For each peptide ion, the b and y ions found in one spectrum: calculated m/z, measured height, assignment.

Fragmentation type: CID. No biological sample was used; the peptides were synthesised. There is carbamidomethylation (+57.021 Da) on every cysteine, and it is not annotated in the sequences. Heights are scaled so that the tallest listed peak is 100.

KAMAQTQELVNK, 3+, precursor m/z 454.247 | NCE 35
131.081 1 y2++
147.113 4 y1+
166.094 1 b3++
200.139 3 b2+
237.158 4 y4++
261.156 23 y2+
265.641 11 b5++
301.679 2 y5++
316.165 26 b6++
331.180 11 b3+
360.224 46 y3+
365.708 21 y6++
380.195 37 b7++
402.217 16 b4+
416.232 87 y7++
444.716 67 b8++
473.308 45 y4+
480.261 4 y8++
501.258 21 b9++
515.780 14 y9++
530.276 40 b5+
550.792 24 b10++
581.300 5 y10++
602.351 100 y5+
607.814 42 b11++
631.323 14 b6+
730.409 22 y6+
759.382 5 b7+
831.457 10 y7+
888.424 5 b8+
1001.508 1 b9+

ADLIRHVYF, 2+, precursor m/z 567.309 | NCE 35
166.086 2 y1+
187.071 1 b2+
283.142 1 y4++
285.174 1 b5++
300.155 4 b3+
329.150 30 y2+
353.703 8 b6++
361.193 1 y5++
403.238 45 b7++
413.239 1 b4+
417.735 2 y6++
428.218 3 y3+
474.277 30 y7++
484.769 100 b8++
531.790 3 y8++
565.277 1 y4+
569.341 1 b5+
706.399 21 b6+
721.378 10 y5+
805.468 54 b7+
834.462 5 y6+
947.546 1 y7+
968.531 5 b8+
1062.573 1 y8+

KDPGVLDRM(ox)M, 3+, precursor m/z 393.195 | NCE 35
150.058 3 y1+
171.095 1 b3++
199.605 1 b4++
227.101 1 y3++
244.129 2 b2+
249.140 4 b5++
284.615 11 y4++
297.094 2 y2+
305.682 28 b6++
341.157 94 y5++
341.182 94 b3+
363.195 4 b7++
398.203 14 b4+
419.202 1 y7++
441.246 6 b8++
453.195 7 y3+
467.728 1 y8++
497.272 100 b5+
514.763 27 b9++
525.241 1 y9++
568.222 67 y4+
610.356 5 b6+
681.306 16 y5+
725.383 1 b7+
780.374 1 y6+
881.484 1 b8+

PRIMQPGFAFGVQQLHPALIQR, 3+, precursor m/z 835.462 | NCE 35
249.646 1 b4++
254.161 1 b2+
303.178 2 y2+
349.221 1 y6++
362.202 1 b6++
367.245 1 b3+
390.713 1 b7++
416.262 3 y3+
417.751 6 y7++
464.247 2 b8++
474.293 1 y8++
498.286 3 b4+
529.346 7 y4+
538.322 2 y9++
573.300 3 b10++
600.383 7 y5+
601.811 6 b11++
602.352 6 y10++
626.344 16 b5+
651.345 7 b12++
651.886 7 y11++
680.396 8 y12++
697.436 100 y6+
715.374 10 b13++
753.931 7 y13++
779.403 22 b14++
780.419 7 b7+
789.449 5 y14++
891.494 5 y16++
904.475 71 b16++
927.487 5 b8+
940.021 16 y17++
947.578 15 y8+
953.001 3 b17++
988.520 7 b18++
998.524 8 b9+
1004.050 2 y18++
1045.062 13 b19++
1069.570 2 y19++
1075.637 13 y9+
1126.112 6 y20++
1145.592 7 b10+
1165.633 10 b21++
1202.614 6 b11+
1203.696 13 y10+
1301.682 9 b12+
1302.764 7 y11+
1359.786 2 y12+
1429.741 4 b13+
1506.854 1 y13+
1557.799 2 b14+
1577.891 1 y14+
1670.884 7 b15+
1781.981 1 y16+
1807.943 1 b16+
1879.034 1 y17+

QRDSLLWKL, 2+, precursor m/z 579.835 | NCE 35
244.117 1 b4++
260.197 20 y2+
280.184 1 y4++
285.167 3 b2+
300.659 1 b5++
380.242 1 y6++
400.194 9 b3+
446.276 15 y3+
450.240 5 b7++
487.226 2 b4+
514.288 24 b8++
559.360 5 y4+
600.310 9 b5+
672.444 1 y5+
713.394 72 b6+
759.476 9 y6+
874.503 3 y7+
899.473 100 b7+
1027.568 2 b8+
1030.604 1 y8+